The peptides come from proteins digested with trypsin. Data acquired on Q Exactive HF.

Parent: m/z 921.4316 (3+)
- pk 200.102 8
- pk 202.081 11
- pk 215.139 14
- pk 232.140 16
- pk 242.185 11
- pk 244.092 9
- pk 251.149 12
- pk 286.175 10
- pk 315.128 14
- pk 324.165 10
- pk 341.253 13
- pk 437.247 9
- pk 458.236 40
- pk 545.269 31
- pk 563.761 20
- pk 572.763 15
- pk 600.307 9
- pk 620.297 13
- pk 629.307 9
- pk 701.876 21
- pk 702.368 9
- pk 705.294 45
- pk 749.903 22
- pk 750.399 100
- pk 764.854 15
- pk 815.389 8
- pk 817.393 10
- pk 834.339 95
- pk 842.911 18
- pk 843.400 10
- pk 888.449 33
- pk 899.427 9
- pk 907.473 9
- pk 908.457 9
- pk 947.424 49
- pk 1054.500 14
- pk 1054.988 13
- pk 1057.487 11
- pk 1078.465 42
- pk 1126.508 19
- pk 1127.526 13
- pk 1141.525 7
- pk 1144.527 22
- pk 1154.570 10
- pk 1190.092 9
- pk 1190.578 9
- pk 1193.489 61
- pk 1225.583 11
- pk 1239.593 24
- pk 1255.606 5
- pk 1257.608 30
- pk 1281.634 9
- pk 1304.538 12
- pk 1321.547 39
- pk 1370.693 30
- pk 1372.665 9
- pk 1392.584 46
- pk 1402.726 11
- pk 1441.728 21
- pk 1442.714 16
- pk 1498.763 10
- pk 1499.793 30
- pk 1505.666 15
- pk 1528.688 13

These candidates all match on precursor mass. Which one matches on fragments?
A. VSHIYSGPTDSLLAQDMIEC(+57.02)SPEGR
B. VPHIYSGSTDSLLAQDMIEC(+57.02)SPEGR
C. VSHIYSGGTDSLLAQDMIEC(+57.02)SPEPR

Choice A, VSHIYSGPTDSLLAQDMIEC(+57.02)SPEGR. Matched b and y ions stand at 22 for A, 19 for B and 3 for C.

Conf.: 99%
Ion assignments:
AQ internal 200.102
y2 232.140
QD internal 244.092
HI internal 251.149
AQD internal 315.128
b3 324.165
b4 437.247
y4 458.236
y5 545.269
b11-H2O(2+) 563.761
b11(2+) 572.763
b5 600.307
b12-H2O(2+) 620.297
b12(2+) 629.307
y6 705.294
y7 834.339
b16(2+) 842.911
b17-H2O(2+) 899.427
y8 947.424
b10 1057.487
y9 1078.465
b11-H2O 1126.508
b11 1144.527
y10 1193.489
b12-H2O 1239.593
b12 1257.608
y11 1321.547
b13 1370.693
y12 1392.584
b14 1441.728
y13 1505.666